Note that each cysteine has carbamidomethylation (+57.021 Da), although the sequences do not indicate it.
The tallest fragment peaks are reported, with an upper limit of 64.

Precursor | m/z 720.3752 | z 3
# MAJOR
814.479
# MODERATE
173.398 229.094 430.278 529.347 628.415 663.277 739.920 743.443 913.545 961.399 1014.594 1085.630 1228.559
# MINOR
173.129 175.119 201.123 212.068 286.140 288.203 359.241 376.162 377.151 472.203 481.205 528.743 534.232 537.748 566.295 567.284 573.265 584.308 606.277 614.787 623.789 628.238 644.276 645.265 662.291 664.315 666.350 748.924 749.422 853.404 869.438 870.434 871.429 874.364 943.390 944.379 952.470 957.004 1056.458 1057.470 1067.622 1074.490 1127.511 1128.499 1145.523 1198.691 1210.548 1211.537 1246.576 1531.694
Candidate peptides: {"NNFGTQPN(+0.98)SLATVADVVAALR": 0.65, "NNFGTQ(+0.98)PNSLATVADVVAALR": 0.30}
Source protein: cysteine-S-conjugate beta-lyase (patB, A0A0D8FX10)
Ion assignments, assuming the first:
- y1+, 175.119
- y2+, 288.203
- y3+, 359.241
- y4+, 430.278
- y5+, 529.347
- y6+, 628.415
- y7+, 743.443
- y8+, 814.479
- y9+, 913.545
- y10+, 1014.594
- y11+, 1085.630
- y15++, 749.422
- b2+, 229.094
- b3+, 376.162
- b5+, 534.232
- b6+, 662.291
- b8+, 874.364
- b9+, 961.399
- b10+, 1074.490
- b11+, 1145.523
- b12+, 1246.576
- b15+, 1531.694
- y11-H2O+, 1067.622
- y19-H2O++, 957.004
- b2-NH3+, 212.068
- b6-H2O+, 644.276
- b6-NH3+, 645.265
- b9-H2O+, 943.390
- b9-NH3+, 944.379
- b10-NH3+, 1057.470
- b11-H2O+, 1127.511
- b11-NH3+, 1128.499
- b12-H2O+, 1228.559
- internal SL-CO, 173.129
- internal SL, 201.123
- internal VAD, 286.140

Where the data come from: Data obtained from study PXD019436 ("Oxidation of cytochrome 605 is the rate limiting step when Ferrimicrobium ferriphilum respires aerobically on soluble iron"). Sampled organism(s): Ferrimicrobium acidiphilum DSM 19497. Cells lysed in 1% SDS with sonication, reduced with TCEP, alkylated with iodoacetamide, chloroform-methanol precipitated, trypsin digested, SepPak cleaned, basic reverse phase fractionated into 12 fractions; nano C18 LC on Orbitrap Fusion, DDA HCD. The sample: run type: fraction series; strain: DSM 19497; material: cells; fraction: basic reverse phase fraction 02. The digestion used trypsin. Recorded with HCD fragmentation (instrument: Orbitrap Fusion).